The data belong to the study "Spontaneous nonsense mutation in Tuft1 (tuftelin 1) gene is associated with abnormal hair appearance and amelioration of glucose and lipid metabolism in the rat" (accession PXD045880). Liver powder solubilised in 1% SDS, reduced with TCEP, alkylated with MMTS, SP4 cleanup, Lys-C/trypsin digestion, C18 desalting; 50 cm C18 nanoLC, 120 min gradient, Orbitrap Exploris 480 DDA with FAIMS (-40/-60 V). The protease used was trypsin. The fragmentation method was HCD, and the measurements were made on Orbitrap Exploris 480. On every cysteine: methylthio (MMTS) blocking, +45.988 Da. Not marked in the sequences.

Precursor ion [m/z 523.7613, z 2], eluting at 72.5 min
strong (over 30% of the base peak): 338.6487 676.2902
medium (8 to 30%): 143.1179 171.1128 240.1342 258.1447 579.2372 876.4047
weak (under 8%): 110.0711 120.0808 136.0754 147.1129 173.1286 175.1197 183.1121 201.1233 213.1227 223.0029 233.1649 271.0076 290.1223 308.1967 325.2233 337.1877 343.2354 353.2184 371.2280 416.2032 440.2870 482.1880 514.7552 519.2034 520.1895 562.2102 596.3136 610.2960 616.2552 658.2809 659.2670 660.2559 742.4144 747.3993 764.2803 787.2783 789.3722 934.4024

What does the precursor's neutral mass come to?
Result 1045.508 Da; calc: (m/z − 1.00728) × 2.

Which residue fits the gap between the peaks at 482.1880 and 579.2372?
Gap 97.0492: proline (P), residue mass 97.0528.

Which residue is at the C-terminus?
Arginine, i.e. R.

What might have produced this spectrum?
1. GLSLPPACSR | 0.99

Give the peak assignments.
143.1179  a2
171.1128  b2
173.1286  int LS-CO
175.1197  y1
183.1121  int LS-H2O
201.1233  int LS
240.1342  b3-H2O
258.1447  b3
290.1223  y5++
308.1967  int LPP
338.6487  y6++
343.2354  a4
353.2184  b4-H2O
371.2280  b4
482.1880  y4
514.7552  prec-H2O++
562.2102  y5-NH3
579.2372  y5
658.2809  y6-H2O
659.2670  y6-NH3
676.2902  y6
789.3722  y7
876.4047  y8

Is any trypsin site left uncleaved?
Zero missed sites.

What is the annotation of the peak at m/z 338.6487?
m/z: 338.6487 | Ion: y6++ | Description: the last 6 residues (PPACSR), charge 2+

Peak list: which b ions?
b2, b3 and b4.